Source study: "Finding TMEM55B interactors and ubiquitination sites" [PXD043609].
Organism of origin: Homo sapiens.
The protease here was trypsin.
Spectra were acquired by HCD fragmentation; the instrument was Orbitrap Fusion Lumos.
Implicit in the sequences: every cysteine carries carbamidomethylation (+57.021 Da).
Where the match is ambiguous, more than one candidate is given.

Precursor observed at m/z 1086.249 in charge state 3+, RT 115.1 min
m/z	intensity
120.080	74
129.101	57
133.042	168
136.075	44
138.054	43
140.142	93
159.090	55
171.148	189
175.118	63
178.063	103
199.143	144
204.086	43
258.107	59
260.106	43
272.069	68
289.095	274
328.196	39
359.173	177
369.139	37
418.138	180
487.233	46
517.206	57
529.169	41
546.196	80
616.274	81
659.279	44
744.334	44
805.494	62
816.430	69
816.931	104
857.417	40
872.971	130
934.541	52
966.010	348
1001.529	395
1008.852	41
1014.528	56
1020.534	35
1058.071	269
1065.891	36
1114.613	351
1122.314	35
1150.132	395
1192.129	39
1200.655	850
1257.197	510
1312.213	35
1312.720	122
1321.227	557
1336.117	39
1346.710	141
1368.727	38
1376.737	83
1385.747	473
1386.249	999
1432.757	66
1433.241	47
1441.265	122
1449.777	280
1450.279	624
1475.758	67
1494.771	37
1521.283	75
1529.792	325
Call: VVCQEQLTALLAWIREPWEELFSIGLR 0.99
Mods: only the fixed ones; Calculated mass: 3255.7114 Da; Matched intensity: 90%; Bonds covered: 18 of 26; Protein match: Serine/threonine-protein kinase 11-interacting protein (STK11IP, Q8N1F8); Location: 1051-1077; Protein's organism: Homo sapiens
Marked peaks:
| m/z | ion |
|---|---|
| 175.118 | y1 |
| 805.494 | y7 |
| 934.541 | y8 |
| 1346.710 | y11 |
| 1475.758 | y12 |
| 816.430 | y13++ |
| 872.971 | y14++ |
| 966.010 | y15++ |
| 1001.529 | y16++ |
| 1058.071 | y17++ |
| 1114.613 | y18++ |
| 1150.132 | y19++ |
| 1200.655 | y20++ |
| 1257.197 | y21++ |
| 1321.227 | y22++ |
| 1385.747 | y23++ |
| 1449.777 | y24++ |
| 1529.792 | y25++ |
| 199.143 | b2 |
| 359.173 | b3 |
| 487.233 | b4 |
| 616.274 | b5 |
| 744.334 | b6 |
| 857.417 | b7 |
| 328.196 | y3-NH3 |
| 1312.213 | y22-H2O++ |
| 1312.720 | y22-NH3++ |
| 1376.737 | y23-H2O++ |
| 1441.265 | y24-NH3++ |
| 1521.283 | y25-NH3++ |
| 1494.771 | b13-H2O |
| 171.148 | a2 |
| 258.107 | QE internal |
| 260.106 | VC internal |
| 289.095 | CQ internal |
| 418.138 | CQE internal |
| 517.206 | VCQE internal |
| 546.196 | CQEQ internal |
| 120.080 | imm(F) |
| 133.042 | imm(C(cam)) |
| 159.090 | imm(W) |
| 816.931 | y13++ M+1 |
| 1386.249 | y23++ M+1 |
| 1450.279 | y24++ M+1 |